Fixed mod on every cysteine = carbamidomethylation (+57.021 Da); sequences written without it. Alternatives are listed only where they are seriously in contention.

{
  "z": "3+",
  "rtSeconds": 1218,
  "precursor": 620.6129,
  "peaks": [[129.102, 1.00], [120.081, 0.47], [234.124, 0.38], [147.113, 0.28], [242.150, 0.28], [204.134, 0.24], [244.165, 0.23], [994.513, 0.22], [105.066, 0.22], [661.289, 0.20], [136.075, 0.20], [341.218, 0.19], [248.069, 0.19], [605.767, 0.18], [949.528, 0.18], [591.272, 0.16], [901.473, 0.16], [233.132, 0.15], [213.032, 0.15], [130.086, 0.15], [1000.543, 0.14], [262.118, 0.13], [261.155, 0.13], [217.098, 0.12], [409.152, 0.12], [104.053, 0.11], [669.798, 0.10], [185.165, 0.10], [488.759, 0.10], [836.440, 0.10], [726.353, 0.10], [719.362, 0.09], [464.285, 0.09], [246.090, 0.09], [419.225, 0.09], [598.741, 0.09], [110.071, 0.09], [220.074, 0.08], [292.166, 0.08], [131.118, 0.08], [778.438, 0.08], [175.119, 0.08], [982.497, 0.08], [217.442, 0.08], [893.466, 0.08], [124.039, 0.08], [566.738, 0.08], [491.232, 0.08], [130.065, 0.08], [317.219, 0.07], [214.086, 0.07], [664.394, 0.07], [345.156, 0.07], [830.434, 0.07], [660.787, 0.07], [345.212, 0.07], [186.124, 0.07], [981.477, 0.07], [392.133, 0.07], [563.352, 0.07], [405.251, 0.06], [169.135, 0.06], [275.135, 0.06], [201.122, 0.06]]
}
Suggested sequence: NFM(+15.99)IQGGDFDKGDGTGGK
Chance of being right: 99%
Mods: oxidation on M3
Explained intensity: 48%
Bonds covered: 11 of 17
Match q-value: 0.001
Protein's organism: Anncaliia algerae
Explained peaks: 129.102: y1-H2O, 120.081: F immonium, 234.124: a2, 147.113: y1, 204.134: y2, 661.289: y14-NH3²⁺, 605.767: y13²⁺, 591.272: y7, 130.086: y1-NH3, 262.118: b2, 261.155: y3, 409.152: b3, 104.053: M immonium, 669.798: y14²⁺, 726.353: y15²⁺, 719.362: y8, 419.225: y5, 491.232: y10²⁺, 345.156: b3-CH4SO, 660.787: y14-H2O²⁺, 186.124: y2-H2O, 981.477: y10, 392.133: b3-NH3

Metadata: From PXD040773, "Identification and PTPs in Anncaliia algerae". The sample was prepared from Anncaliia algerae. The sample: material: purified polar tubes from germinated spores; extract: 2.5% SDS extract. The sample was digested using trypsin. Instrument used: Q Exactive HF. Fragmentation used: HCD.